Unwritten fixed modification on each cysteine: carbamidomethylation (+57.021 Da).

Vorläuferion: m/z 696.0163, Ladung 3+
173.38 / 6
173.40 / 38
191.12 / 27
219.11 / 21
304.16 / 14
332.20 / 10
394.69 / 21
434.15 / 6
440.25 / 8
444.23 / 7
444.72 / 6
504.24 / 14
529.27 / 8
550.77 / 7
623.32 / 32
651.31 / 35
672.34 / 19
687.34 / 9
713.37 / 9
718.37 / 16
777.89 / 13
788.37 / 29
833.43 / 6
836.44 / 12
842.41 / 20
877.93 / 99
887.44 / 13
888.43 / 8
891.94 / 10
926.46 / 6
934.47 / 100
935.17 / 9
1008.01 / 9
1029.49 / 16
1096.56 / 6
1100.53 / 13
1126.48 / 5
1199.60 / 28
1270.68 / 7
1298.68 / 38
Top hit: AFLAEERPDAVVHFAEQ[Deamidated]R, 99%
Precursor mass error: -0.4 ppm | Intensity explained: 84% | Species: Ferrimicrobium acidiphilum | Neutral mass: 2085.027 Da | Residues whose order the peaks leave open: R7-D9, A15-E16, Q17-R18
Fragment assignments: a2 = 191.12 | b2 = 219.11 | y2 = 304.16 | b3 = 332.20 | y6²⁺ = 394.69 | y7²⁺ = 444.23 | y4 = 504.24 | y9²⁺ = 529.27 | b10²⁺ = 550.77 | y16³⁺ = 623.32 | y5 = 651.31 | y17³⁺ = 672.34 | y12²⁺ = 713.37 | b13²⁺ = 718.37 | y13²⁺ = 777.89 | y6 = 788.37 | y14²⁺ = 842.41 | y15²⁺ = 877.93 | y7 = 887.44 | b16²⁺ = 891.94 | y16²⁺ = 934.47 | y17²⁺ = 1008.01 | b9 = 1029.49 | b10 = 1100.53 | b11 = 1199.60 | a12 = 1270.68 | b12 = 1298.68

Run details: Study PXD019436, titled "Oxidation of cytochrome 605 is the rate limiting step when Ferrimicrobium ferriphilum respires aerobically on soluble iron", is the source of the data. The sample was taken from Ferrimicrobium acidiphilum DSM 19497. Conditions of this sample: run type: fraction series; strain: DSM 19497; material: cells; fraction: basic reverse phase fraction 07. Enzyme: trypsin. Note that the data were acquired on Orbitrap Fusion with HCD fragmentation.